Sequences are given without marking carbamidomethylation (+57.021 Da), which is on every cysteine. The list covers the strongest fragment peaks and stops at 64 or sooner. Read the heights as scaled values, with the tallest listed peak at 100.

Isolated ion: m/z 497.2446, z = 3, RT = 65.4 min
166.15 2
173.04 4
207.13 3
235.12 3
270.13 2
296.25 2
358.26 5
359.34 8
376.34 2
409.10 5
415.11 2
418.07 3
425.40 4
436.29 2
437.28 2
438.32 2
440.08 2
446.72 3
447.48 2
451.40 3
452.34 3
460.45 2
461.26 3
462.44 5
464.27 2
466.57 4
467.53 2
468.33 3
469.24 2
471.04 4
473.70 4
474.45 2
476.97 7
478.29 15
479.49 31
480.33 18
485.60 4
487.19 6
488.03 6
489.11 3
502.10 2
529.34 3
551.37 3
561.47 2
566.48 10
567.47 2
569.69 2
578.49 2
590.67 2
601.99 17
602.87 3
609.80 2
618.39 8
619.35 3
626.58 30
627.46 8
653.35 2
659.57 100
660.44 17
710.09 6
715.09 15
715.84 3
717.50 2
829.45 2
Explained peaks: 359.34 is y3 +ALR, 710.09 is y11^2, 460.45 is b4, 566.48 is b9^2, 601.99 is b10^2 +A
First choice: AQMEAEWREALR
Conf.: probable
Competing matches: none
Formula: C63H100N20O20S
Calculated monoisotopic mass: 1488.7143 Da
Error: -1.6 ppm
Share of listed intensity explained: 10%
Bonds covered: 4 of 11
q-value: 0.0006
From protein: UPF0488 protein C8orf33 (C8orf33, Q9H7E9)
Species: Homo sapiens
Observed mass: 1488.712 Da
Residues whose order the peaks leave open: Q2-E4, A5-E9, L11-R12

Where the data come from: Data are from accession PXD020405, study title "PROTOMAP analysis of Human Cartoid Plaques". Species sampled: Homo sapiens. Experimental condition: material: carotid atherosclerotic plaque tissue; clinical group: carotid atherosclerosis; method: SDS-PAGE in-gel tryptic digest, label-free LC-MS/MS; fraction: gel band 13. Enzymatic digestion was performed using trypsin. Fragment ions were generated by CID. The fragment scans are low resolution (about ±0.5 m/z).